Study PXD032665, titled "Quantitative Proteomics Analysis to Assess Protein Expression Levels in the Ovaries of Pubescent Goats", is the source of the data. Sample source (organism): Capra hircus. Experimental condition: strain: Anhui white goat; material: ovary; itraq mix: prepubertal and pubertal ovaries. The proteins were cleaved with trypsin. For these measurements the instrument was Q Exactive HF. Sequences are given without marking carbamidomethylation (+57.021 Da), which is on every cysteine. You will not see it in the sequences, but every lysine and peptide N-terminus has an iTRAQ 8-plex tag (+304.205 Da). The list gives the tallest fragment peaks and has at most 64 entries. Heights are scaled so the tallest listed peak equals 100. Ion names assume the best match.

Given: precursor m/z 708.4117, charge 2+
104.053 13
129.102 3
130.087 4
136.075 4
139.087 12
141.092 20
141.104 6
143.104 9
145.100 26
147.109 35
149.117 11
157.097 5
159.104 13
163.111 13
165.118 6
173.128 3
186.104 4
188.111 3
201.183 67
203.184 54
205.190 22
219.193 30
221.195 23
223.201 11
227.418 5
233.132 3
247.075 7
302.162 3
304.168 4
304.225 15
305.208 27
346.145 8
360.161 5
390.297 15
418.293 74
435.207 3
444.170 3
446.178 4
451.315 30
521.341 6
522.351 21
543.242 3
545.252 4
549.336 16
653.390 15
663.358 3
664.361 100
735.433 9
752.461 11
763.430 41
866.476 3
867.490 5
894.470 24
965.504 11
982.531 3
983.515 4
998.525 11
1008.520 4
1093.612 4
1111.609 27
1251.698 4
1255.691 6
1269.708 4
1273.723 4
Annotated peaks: 451.315 y1 +K; 522.351 y2 +A; 653.390 y3 +M; 752.461 y4 +V; 867.490 y5 +D; 998.525 y6 +M; 418.293 b1 +L; 549.336 b2 +M; 664.361 b3 +D; 763.430 b4 +V; 894.470 b5 +M; 965.504 b6 +A; 735.433 y4-NH3; 390.297 a1; 521.341 a2; 866.476 a5; 247.075 internal MD; 104.053 Imm-M; 305.208 whole tag
Best candidate: LMDVMAK [0.99]
PTMs: only the fixed ones | Monoisotopic mass: 1414.8138 Da | Precursor error: -3.5 ppm | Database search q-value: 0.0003